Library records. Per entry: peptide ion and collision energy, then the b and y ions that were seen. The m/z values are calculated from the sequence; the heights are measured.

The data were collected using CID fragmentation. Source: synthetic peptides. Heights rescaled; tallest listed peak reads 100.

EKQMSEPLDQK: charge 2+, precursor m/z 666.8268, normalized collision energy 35
(1058.482,100) b9
(600.335,60) y5
(275.171,40) y2
(947.450,34) y8
(816.410,33) y7
(1075.509,28) y9
(258.145,25) b2
(602.306,19) y10^2
(729.378,14) y6
(733.319,11) b6
(386.203,9) b3
(529.745,7) b9^2
(390.198,6) y3
(1186.541,6) b10
(517.244,5) b4
(604.276,5) b5
(943.455,5) b8
(538.258,5) y9^2
(593.774,2) b10^2
(503.282,2) y4
(830.371,1) b7
(474.229,1) y8^2
(365.193,1) y6^2
(367.163,1) b6^2

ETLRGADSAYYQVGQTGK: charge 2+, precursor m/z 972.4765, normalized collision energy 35
(743.368,100) b7
(1201.585,85) y11
(1454.691,42) b13
(1355.623,31) b12
(1064.501,30) b10
(490.262,30) y5
(1227.564,28) b11
(907.955,26) y17^2
(880.452,24) y8
(589.330,20) y6
(901.437,15) b9
(1639.771,14) b15
(1043.516,13) y9
(717.389,10) y7
(1511.713,9) b14
(305.182,7) y3
(1444.670,7) y14
(500.283,5) b4
(830.400,5) b8
(1316.612,5) y12
(1740.819,5) b16
(628.341,4) b6
(857.431,4) y16^2
(1114.553,4) y10
(899.424,4) b17^2
(800.889,4) y15^2
(614.286,4) b11^2
(1797.840,3) b17
(433.241,3) y4
(678.315,2) b12^2
(557.304,1) b5
(756.360,1) b14^2
(870.913,1) b16^2
(1387.649,1) y13
(601.296,1) y11^2
(694.328,1) y13^2
(344.182,1) b3
(522.261,1) y9^2
(1713.855,1) y16
(532.754,1) b10^2
(1600.771,1) y15
(820.389,1) b15^2
(451.222,1) b9^2
(722.839,1) y14^2
(1814.903,1) y17

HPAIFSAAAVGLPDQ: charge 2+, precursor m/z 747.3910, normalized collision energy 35
(1135.626,100) b12
(359.156,73) y3
(965.520,68) b10
(529.262,32) y5
(866.452,14) b9
(628.330,12) y6
(1022.542,6) b11
(795.415,5) b8
(699.367,5) y7
(472.240,4) y4
(724.378,3) b7
(568.317,3) b12^2
(1347.706,3) b14
(770.404,2) y8
(616.843,2) b13^2
(262.103,2) y2
(566.309,1) b5
(674.356,1) b14^2
(1075.542,1) y11
(928.473,1) y10
(653.341,1) b6
(841.441,1) y9
(419.240,1) b4
(483.264,1) b10^2
(1259.663,1) y13
(1232.679,1) b13
(306.156,1) b3
(1188.626,1) y12
(235.119,1) b2